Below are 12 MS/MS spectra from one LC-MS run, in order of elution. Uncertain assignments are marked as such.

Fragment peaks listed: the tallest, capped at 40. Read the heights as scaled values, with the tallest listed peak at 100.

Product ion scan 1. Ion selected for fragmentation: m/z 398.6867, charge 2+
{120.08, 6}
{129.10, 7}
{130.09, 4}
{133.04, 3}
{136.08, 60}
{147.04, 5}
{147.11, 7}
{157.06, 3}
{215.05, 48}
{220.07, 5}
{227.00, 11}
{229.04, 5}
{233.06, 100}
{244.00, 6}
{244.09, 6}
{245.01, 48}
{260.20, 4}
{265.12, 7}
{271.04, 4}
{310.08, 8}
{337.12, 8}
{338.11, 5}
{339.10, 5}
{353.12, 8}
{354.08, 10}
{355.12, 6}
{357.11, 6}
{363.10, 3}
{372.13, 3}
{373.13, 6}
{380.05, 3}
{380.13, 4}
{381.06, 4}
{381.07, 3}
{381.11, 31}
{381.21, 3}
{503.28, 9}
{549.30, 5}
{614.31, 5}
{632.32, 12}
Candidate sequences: {"C(+57.02)SPASFK": "50%", "something else": "50%"}
Peak annotations: 147.11 (y1), 381.21 (y3), 549.30 (y5), 129.10 (y1-H2O), 130.09 (y1-NH3), 133.04 (a1), 220.07 (a2), 120.08 (F immonium)

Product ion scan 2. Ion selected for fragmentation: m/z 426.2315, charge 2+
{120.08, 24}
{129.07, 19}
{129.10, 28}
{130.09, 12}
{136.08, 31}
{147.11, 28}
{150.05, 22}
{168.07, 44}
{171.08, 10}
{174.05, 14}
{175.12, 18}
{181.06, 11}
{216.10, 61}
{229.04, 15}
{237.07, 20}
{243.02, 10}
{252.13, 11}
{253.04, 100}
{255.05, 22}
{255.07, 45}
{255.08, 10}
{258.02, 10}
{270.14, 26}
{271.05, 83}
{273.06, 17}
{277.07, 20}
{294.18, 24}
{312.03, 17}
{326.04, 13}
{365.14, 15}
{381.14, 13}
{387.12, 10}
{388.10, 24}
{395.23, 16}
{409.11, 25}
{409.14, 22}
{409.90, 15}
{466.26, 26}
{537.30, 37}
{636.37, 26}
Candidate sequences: {"TNVAATFK": "99%"}
Explained intensity: 28%; Cleavage: one end was not made by the enzyme
Peak annotations: 147.11 (y1), 294.18 (y2), 395.23 (y3), 466.26 (y4), 537.30 (y5), 636.37 (y6), 216.10 (b2), 129.10 (y1-H2O), 130.09 (y1-NH3), 120.08 (F immonium)

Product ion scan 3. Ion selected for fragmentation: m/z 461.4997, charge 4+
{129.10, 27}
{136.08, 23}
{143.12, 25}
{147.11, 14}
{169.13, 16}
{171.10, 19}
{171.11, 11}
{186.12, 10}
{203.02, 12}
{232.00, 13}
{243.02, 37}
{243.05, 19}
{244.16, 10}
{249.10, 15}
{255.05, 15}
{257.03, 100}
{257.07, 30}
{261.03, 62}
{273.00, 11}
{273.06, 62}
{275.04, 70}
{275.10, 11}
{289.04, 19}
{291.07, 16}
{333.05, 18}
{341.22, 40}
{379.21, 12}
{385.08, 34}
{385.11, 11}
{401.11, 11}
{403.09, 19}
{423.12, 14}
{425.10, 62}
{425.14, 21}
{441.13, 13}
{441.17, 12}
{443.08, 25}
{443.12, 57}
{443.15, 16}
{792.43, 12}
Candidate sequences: {"QHIYQPVGKPDPAAPPK": "40%", "something else": "60%"}
Peak annotations: 147.11 (y1), 244.16 (y2), 341.22 (y3), 171.11 (y3²⁺), 792.43 (y8), 379.21 (b3), 129.10 (y1-H2O), 249.10 (b2-NH3), 136.08 (Y immonium)

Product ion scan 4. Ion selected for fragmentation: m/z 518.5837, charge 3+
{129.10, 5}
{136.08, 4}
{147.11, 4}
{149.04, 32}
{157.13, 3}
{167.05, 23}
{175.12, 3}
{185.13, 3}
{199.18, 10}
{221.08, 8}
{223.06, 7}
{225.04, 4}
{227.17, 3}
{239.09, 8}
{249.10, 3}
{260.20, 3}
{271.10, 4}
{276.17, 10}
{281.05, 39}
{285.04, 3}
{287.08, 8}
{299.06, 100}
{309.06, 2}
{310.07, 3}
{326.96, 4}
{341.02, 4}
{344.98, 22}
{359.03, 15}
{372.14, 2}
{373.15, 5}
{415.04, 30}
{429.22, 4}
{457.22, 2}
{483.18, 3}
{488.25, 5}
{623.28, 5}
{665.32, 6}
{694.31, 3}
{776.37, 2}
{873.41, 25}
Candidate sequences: {"TC(+57.02)LHPQESLPDTR": "40%", "something else": "60%"}
Peak annotations: 175.12 (y1), 276.17 (y2), 488.25 (y4)

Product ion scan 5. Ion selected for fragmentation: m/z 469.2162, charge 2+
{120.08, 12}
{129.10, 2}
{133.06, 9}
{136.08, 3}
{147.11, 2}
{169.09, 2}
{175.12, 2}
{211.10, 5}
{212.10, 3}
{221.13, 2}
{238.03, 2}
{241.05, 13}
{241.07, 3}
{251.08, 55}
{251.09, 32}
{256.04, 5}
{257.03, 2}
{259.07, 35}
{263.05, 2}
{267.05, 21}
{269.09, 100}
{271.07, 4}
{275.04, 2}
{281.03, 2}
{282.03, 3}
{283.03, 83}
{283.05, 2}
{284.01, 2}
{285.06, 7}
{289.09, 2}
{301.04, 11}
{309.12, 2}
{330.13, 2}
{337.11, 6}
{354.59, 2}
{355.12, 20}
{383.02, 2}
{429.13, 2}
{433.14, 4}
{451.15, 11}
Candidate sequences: unidentified

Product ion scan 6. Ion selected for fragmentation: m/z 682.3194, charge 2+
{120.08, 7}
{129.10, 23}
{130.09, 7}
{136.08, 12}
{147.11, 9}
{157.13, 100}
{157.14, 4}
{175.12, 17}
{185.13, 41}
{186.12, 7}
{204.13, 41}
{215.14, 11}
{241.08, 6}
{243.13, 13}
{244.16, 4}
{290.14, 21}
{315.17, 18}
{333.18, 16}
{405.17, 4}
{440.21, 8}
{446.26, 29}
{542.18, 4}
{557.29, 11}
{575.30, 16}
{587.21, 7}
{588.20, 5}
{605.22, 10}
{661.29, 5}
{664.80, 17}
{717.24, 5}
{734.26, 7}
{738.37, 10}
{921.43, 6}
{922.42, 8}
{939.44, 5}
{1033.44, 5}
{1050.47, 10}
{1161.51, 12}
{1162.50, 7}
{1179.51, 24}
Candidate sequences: {"ALEE(-18.01)SNYELEGK": "60%", "ALEES(-18.01)NYELEGK": "15%", "ALE(-18.01)ESNYELEGK": "15%"}
The fragments leave the site open.
Peak annotations (best match): 147.11 (y1), 204.13 (y2), 333.18 (y3), 446.26 (y4), 575.30 (y5), 738.37 (y6), 939.44 (y8), 1050.47 (y9), 1179.51 (y10), 185.13 (b2), 129.10 (y1-H2O), 130.09 (y1-NH3), 186.12 (y2-H2O), 315.17 (y3-H2O), 557.29 (y5-H2O), 921.43 (y8-H2O), 1033.44 (y9-NH3), 1161.51 (y10-H2O), 1162.50 (y10-NH3), 157.13 (a2), 215.14 (int. LE-CO), 241.08 (int. EE(-18.01)), 243.13 (int. LE), 136.08 (Y immonium)

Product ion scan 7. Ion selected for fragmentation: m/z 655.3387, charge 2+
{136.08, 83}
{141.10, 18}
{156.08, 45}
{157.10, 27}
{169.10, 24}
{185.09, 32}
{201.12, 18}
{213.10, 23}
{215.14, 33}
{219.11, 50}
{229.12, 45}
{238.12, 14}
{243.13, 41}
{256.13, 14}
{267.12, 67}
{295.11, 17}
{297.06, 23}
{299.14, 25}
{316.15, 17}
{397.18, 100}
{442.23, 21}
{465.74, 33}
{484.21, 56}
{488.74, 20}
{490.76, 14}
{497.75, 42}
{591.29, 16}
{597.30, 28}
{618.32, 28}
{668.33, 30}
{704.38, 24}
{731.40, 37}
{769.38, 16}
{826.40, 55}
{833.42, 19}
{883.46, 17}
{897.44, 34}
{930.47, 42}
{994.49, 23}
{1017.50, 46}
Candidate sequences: {"EISPPPTANLDR": "60%", "something else": "40%"}
Peak annotations: 883.46 (y8), 442.23 (y8²⁺), 490.76 (y9²⁺), 243.13 (b2), 769.38 (y7-NH3), 704.38 (b7-H2O), 215.14 (a2)

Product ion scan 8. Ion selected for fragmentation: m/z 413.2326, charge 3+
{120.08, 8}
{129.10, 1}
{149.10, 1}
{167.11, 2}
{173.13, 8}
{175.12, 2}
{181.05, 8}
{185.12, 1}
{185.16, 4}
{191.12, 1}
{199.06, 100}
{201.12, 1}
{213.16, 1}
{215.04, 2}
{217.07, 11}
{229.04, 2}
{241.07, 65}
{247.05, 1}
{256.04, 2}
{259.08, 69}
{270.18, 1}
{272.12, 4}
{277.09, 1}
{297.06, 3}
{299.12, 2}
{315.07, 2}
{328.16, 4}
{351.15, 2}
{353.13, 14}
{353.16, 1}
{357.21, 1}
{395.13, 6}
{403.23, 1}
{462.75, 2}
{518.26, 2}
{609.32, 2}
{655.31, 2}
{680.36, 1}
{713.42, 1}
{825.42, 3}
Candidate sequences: {"SLLVGIHDVER": "90%"}
Explained intensity: 7%; Cleavage: one end was not made by the enzyme
Peak annotations: 175.12 (y1), 403.23 (y3), 518.26 (y4), 655.31 (y5), 328.16 (y5²⁺), 825.42 (y7), 462.75 (y8²⁺), 201.12 (b2), 173.13 (a2)

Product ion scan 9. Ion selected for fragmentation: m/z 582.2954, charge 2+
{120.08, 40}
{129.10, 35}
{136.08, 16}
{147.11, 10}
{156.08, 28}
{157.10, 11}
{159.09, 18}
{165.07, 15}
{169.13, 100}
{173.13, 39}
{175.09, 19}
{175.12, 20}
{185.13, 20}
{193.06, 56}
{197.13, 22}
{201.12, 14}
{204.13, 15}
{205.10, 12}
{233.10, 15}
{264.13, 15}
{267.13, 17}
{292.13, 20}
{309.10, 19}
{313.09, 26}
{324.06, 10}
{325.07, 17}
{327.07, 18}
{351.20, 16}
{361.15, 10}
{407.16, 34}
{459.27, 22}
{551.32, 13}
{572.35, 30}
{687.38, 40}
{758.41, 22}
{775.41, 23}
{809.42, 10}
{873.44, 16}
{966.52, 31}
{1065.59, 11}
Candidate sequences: {"GVTMWEIATR": "40%", "something else": "60%"}
Peak annotations: 175.12 (y1), 775.41 (y6), 157.10 (b2), 129.10 (a2), 159.09 (W immonium)

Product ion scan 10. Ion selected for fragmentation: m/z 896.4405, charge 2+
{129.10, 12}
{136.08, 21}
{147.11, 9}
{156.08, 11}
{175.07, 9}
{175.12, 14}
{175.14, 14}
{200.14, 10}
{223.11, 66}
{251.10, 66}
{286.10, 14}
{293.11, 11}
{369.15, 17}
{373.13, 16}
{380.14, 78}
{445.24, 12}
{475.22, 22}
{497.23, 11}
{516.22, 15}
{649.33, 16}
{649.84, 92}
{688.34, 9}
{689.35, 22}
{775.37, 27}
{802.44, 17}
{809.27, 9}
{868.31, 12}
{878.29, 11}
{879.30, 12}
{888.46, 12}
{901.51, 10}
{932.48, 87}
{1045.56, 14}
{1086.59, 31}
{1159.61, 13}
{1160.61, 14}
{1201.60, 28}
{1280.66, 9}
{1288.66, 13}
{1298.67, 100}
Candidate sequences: {"SSESIENLPSVFGSNPK": "99%"}
Explained intensity: 23%; Cleavage: one end was not made by the enzyme
Peak annotations: 147.11 (y1), 445.24 (y4), 649.33 (y6), 932.48 (y9), 1045.56 (y10), 1159.61 (y11), 1288.66 (y12), 175.07 (b2), 129.10 (y1-H2O), 286.10 (b3-H2O), 373.13 (b4-H2O), 1160.61 (y11+i)

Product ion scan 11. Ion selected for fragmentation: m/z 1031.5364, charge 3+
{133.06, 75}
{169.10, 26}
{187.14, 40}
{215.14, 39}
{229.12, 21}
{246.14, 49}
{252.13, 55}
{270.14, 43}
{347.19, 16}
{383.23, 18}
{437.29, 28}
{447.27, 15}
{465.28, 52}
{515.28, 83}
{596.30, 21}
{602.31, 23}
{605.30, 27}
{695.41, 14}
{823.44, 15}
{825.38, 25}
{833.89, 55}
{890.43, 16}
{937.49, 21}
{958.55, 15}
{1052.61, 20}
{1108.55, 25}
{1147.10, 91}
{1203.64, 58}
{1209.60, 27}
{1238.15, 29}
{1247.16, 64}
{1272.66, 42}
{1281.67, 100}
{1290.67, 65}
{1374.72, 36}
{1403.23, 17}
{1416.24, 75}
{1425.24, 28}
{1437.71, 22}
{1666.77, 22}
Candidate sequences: unidentified

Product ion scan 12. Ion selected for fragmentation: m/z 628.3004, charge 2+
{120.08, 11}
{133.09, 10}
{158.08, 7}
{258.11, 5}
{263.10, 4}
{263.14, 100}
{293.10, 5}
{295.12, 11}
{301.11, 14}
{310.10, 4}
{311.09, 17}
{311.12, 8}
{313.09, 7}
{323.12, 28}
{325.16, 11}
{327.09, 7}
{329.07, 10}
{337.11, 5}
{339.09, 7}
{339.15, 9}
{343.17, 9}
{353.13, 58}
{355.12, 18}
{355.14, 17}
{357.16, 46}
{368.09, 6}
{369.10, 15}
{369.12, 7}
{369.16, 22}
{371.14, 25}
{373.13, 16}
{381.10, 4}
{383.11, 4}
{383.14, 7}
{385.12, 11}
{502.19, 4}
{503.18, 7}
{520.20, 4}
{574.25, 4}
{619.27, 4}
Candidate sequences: {"QEFDVFGAVPF": "70%", "something else": "30%"}
Peak annotations: 263.14 (y2), 258.11 (b2), 520.20 (b4), 619.27 (b5), 502.19 (b4-H2O), 503.18 (b4-NH3), 120.08 (F immonium)

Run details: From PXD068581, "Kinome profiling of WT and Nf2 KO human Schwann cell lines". The sample under study is from Homo sapiens. Digested with trypsin. Acquired on Q Exactive HF with HCD.